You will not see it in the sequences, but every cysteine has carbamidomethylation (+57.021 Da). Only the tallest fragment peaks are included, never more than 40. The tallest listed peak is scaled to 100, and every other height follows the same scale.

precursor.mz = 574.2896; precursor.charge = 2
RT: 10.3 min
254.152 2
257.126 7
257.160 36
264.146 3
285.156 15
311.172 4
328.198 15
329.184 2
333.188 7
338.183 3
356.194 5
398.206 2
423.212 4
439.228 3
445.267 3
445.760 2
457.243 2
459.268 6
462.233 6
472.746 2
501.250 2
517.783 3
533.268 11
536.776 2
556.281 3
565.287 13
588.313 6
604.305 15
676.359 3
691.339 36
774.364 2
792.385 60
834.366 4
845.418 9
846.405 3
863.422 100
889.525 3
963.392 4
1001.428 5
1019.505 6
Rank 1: GAGVATSAAESAR
Confidence: 99%
Modified residues: none | Chemical formula: C45H78N16O19 | Cleavages seen: 8 of 12 | Protein match: GYF domain-containing protein (MXAN_2752, Q1D8Q4) | Location: 410-422 | Taxon: Myxococcus xanthus | Measured neutral mass: 1146.565 Da | Order not shown by the fragments: G1-A2, G3-V4, S11-R13
Annotated peaks: 257.160: a4, 285.156: b4, 328.198: a5, 329.184: GVAT internal, 333.188: y3, 338.183: b5-H2O, 356.194: b5, 423.212: y9-H2O 2+, 439.228: b6-H2O, 457.243: b6, 462.233: y4, 472.746: y10-H2O 2+, 501.250: y11-H2O 2+, 533.268: y5, 536.776: y12-H2O 2+, 565.287: prec-H2O 2+, 604.305: y6, 691.339: y7, 792.385: y8, 845.418: y9-H2O, 863.422: y9, 1019.505: y11

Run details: Biological source: Myxococcus xanthus DK 1622. Cleavage enzyme: trypsin. The peptide ions were fragmented by HCD; the mass spectrometer was Orbitrap Exploris 480.